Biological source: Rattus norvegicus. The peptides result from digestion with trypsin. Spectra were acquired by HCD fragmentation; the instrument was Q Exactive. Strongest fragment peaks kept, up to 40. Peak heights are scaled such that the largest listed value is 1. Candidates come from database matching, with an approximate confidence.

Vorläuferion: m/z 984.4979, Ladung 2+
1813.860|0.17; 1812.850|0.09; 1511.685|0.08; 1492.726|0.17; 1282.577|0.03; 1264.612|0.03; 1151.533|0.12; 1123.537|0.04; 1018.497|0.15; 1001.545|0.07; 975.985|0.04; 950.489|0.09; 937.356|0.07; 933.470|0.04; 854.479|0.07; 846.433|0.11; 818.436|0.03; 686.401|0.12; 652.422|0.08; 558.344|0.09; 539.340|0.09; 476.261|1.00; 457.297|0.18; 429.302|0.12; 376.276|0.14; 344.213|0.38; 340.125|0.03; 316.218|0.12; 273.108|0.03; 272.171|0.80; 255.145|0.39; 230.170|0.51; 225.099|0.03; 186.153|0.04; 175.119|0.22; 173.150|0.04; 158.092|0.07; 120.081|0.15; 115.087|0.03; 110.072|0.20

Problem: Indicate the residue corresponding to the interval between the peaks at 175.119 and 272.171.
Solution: The residue mass of proline (P) is 97.053, which matches the gap of 97.052.

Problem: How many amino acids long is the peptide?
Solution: 14 residues long.

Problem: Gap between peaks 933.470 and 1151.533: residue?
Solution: The separation is 218.063, consistent with tryptophan (W) with dioxidation at residue mass 218.069.

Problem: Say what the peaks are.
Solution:
* 120.081 = Imm-F
* 158.092 = y_1-NH3
* 175.119 = y_1
* 230.170 = intact tag
* 255.145 = y_2-NH3
* 272.171 = y_2
* 316.218 = a_1
* 344.213 = b_1
* 429.302 = a_2
* 457.297 = b_2
* 476.261 = y_4
* 558.344 = b_3
* 686.401 = b_4
* 818.436 = a_5
* 846.433 = b_5
* 933.470 = b_6
* 975.985 = precursor-NH3^2+
* 1018.497 = y_8-NH3
* 1123.537 = a_7
* 1151.533 = b_7
* 1264.612 = b_8
* 1282.577 = y_10
* 1492.726 = b_10
* 1511.685 = y_12

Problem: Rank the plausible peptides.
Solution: (+229.16)-NLTQC(+57.02)SW(+31.99)LLDGFPR
Posterior probability: 90%

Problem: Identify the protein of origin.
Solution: GTP:AMP phosphotransferase AK3, mitochondrial (Ak3, P29411), residues 81 to 94.